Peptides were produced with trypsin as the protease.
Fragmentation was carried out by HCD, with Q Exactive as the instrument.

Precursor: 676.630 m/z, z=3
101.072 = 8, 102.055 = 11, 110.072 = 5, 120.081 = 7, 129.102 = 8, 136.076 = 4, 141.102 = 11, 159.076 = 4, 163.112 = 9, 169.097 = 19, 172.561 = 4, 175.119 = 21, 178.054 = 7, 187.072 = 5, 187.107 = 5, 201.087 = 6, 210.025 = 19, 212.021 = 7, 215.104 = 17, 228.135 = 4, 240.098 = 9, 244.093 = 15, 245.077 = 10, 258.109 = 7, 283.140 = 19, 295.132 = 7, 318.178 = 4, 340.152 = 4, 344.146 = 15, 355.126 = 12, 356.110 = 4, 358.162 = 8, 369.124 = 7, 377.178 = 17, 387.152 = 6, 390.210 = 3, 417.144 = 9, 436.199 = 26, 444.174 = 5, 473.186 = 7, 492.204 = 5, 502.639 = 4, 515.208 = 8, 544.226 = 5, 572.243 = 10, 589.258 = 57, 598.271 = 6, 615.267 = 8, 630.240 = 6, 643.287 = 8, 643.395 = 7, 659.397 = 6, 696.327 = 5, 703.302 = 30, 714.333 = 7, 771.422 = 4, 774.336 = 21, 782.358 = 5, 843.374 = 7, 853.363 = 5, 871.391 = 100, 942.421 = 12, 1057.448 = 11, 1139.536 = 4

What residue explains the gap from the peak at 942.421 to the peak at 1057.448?
With a residue mass of 115.027, aspartate (D) matches the gap of 115.027.

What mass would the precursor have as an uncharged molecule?
Using (m/z − 1.00728) × 3, the mass is 2026.868 Da.

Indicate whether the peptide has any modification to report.
No, there is none to report.

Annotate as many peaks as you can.
101.072 immonium Q; 102.055 immonium E; 141.102 int AP-28; 159.076 int DA-28; 169.097 int AP; 175.119 y_1; 187.072 int DA; 187.107 a_2; 201.087 int AE; 215.104 b_2; 240.098 int EQ-18; 244.093 int QD; 245.077 int DE; 258.109 int EQ; 283.140 int PAN; 295.132 y_5^2; 340.152 int DEL-18; 344.146 b_3; 358.162 int DEL; 377.178 y_3; 387.152 int DAAE; 436.199 y_8^2; 444.174 int AEQD; 473.186 int DELD; 492.204 y_4; 589.258 y_5; 643.287 b_6; 696.327 b_7-18; 703.302 y_6; 714.333 b_7; 774.336 y_7; 843.374 b_8; 871.391 y_8; 942.421 y_9; 1057.448 y_10

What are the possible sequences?
VDELDAAEQDAPANPDSDR [confident]

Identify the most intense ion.
At m/z 871.391: y_8, corresponding to the last 8 residues (PANPDSDR), charge 1+.

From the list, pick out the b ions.
b2, b3, b6, b7 and b8.